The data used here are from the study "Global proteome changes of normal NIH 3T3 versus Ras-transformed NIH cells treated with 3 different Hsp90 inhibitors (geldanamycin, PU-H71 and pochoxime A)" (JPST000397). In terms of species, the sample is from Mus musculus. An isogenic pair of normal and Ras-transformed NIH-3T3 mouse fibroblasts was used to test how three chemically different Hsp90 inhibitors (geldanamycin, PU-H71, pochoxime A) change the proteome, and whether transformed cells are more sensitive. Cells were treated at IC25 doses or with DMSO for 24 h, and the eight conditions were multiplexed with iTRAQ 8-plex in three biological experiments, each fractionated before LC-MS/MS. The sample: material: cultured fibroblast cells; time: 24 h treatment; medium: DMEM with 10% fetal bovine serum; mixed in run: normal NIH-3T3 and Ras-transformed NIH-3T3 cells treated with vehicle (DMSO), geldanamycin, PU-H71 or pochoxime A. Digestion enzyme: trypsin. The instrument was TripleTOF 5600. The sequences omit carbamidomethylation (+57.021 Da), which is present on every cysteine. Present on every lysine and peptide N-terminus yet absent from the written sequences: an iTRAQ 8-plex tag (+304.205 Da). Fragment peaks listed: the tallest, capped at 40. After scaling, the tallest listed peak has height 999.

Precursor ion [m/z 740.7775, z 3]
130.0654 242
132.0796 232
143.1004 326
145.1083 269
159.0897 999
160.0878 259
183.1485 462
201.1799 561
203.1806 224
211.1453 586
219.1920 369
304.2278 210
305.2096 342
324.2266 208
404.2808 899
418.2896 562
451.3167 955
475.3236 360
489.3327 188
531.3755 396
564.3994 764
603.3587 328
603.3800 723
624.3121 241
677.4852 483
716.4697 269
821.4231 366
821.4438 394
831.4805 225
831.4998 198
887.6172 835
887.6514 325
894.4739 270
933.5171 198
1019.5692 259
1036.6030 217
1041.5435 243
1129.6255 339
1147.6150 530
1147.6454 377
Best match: VAQLDTSQWPLLLK (prob. 99%)
Monoisotopic mass: 2219.3139 Da; Mass error: -1.5 ppm; Explained intensity: 57%; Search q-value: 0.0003; Order taken from the database: T6-S7, P10-L11
Ions assigned:
451.3167  y(1) +K
564.3994  y(2) +L
677.4852  y(3) +L
887.6172  y(5) +PL
404.2808  b(1) +V
475.3236  b(2) +A
603.3800  b(3) +Q
716.4697  b(4) +L
831.4805  b(5) +D
1019.5692  b(7) +TS
1147.6150  b(8) +Q
1129.6255  b(8)-H2O
183.1485  PL-CO internal
211.1453  PL internal
324.2266  PLL internal
159.0897  immonium W
305.2096  tag ion